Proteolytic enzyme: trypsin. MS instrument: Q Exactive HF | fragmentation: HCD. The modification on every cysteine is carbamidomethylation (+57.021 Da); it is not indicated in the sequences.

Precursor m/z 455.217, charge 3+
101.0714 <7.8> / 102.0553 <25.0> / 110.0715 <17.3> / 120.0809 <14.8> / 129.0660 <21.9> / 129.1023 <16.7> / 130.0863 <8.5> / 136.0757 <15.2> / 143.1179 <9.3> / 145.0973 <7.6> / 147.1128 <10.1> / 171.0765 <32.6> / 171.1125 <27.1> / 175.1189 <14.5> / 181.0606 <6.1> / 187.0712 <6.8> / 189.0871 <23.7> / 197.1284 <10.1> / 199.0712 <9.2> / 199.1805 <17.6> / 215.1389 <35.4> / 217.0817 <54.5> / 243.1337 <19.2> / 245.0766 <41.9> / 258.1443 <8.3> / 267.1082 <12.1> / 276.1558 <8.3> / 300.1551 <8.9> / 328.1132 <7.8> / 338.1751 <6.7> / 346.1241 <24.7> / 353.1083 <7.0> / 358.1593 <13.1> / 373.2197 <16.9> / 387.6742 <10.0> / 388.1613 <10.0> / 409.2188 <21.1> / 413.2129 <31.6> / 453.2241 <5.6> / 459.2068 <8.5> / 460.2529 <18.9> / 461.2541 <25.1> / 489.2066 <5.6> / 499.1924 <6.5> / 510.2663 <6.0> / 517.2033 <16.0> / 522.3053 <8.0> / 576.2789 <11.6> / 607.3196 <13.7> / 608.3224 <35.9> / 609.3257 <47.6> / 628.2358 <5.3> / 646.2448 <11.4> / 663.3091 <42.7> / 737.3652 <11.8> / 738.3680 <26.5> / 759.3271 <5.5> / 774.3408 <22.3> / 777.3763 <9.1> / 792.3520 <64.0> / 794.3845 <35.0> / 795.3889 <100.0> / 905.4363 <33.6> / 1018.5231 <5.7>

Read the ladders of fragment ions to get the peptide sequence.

The precursor appears at m/z 455.217 with charge 3+; its neutral mass is 1362.629 Da.

Series: y; read from: C-terminus; start: water plus a proton (19.018):
y1 147.1128: +128.0950 = K
y2 276.1558: +129.0430 = E
y3 413.2129: +137.0571 = H
y4 576.2789: +163.0660 = Y
y5 663.3091: +87.0302 = S
y6 792.3520: +129.0429 = E
y7 905.4363: +113.0843 = L/I
y8 1018.5231: +113.0868 = L/I
Gap between the last y ion and the whole peptide (MH+): 345.11 = a gap, left open

b ions: N-terminus first, starting mass one proton (1.007):
b2 217.0817: +216.0744 = maybe D + T, or E + S; order not shown
b3 346.1241: +129.0424 = E
b4 459.2068: +113.0827 = L/I

So far the sequence reads [216.0744 Da]ELLESYHEK, with masses in place of the unread parts. L is written for L/I.

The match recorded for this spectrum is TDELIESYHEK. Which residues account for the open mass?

TD accounts for the 216.0744 gap (calc. 216.075).
The peptide's calculated mass is 1362.630 Da.

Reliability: near certain
Peak annotations:
102.0553: immonium E
110.0715: immonium H
129.1023: y1-H2O
130.0863: y1-NH3
136.0757: immonium Y
147.1128: y1
189.0871: a2
199.0712: b2-H2O
217.0817: b2
258.1443: y2-H2O
276.1558: y2
328.1132: b3-H2O
346.1241: b3
358.1593: int DEL
387.6742: y6-H2O²⁺
388.1613: int SYH
413.2129: y3
453.2241: y7²⁺
459.2068: b4
517.2033: int ESYH
576.2789: y4
663.3091: y5
774.3408: y6-H2O
792.3520: y6
905.4363: y7
1018.5231: y8
Probable co-eluting peptide: LGEFSPTR (2+), giving b2 171.1125, y1 175.1189, b3 300.1551, y3 373.2197, y4 460.2529, y5 607.3196